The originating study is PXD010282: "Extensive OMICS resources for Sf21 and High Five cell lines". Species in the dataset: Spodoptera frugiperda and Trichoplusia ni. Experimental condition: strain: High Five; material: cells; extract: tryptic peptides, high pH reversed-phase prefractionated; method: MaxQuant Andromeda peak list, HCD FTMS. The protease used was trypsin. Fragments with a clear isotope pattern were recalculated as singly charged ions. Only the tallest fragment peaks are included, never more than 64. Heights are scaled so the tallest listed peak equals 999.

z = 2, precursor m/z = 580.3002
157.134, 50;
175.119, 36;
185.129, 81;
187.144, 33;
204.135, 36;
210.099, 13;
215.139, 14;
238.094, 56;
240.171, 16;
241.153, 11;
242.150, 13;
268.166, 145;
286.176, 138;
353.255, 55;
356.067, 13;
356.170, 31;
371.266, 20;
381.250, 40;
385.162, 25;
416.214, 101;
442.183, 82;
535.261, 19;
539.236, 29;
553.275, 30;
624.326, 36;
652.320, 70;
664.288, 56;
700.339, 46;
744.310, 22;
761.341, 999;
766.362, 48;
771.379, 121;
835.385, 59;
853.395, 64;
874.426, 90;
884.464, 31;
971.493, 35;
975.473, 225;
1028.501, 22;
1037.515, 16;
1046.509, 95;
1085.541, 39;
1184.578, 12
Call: IATLPGMWDR
Conf.: confident
Modifications: none
Mass error: +0.2 ppm
Protein match: Kynurenine--oxoglutarate transaminase 3 isoform X1 (LOC113494548, A0A7E5VKD2)
Position in protein: 271-280
Species: Trichoplusia ni
Stretches of unproven order: G6-D9
Fragment annotation: 175.119 y1 +R, 664.288 y5, 761.341 y6 +P, 874.426 y7 +L, 975.473 y8 +T, 1046.509 y9 +A, 185.129 b2 +IA, 286.176 b3 +T, 744.310 y6-NH3, 1028.501 y9-H2O, 268.166 b3-H2O, 381.250 b4-H2O, 157.134 a2, 187.144 TL-CO internal, 215.139 TL internal